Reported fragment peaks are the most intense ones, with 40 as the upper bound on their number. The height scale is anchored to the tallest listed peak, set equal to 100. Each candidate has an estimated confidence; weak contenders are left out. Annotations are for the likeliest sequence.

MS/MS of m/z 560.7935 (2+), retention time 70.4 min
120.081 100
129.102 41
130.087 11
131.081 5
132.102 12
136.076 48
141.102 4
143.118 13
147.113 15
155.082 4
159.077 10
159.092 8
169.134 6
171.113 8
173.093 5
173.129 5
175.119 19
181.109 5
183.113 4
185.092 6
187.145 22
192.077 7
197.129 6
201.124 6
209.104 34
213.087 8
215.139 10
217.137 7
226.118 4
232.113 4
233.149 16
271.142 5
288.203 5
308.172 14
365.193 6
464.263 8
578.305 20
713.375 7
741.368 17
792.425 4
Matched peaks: immonium F = 120.081; immonium Y = 136.076; b2 = 209.104; b6 = 578.305; b7 = 741.368; y2 = 233.149; b3 = 308.172; y1 = 132.102; y2-H2O = 215.139; b5 = 464.263; a7 = 713.375; b4 = 365.193; a2 = 181.109; int(GVN) = 271.142
Proposed peptide: AHVGVNYFTI (0.99)
Calculated mass: 1119.5713 Da; Mass error: +1.0 ppm; Intensity explained: 56%; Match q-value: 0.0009; Taxon: Treponema denticola; Observed mass: 1119.572 Da; Residues the ladder does not order: A1-H2

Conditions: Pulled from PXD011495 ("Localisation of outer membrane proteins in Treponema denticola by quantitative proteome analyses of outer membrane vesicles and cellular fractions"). Sample from Treponema denticola ATCC 35405. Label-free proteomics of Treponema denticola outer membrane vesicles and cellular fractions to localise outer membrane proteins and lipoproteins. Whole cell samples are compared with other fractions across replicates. Sample conditions: strain: ATCC 35405. The peptides come from proteins digested with trypsin. Mass spectrometer Q Exactive, fragmentation HCD.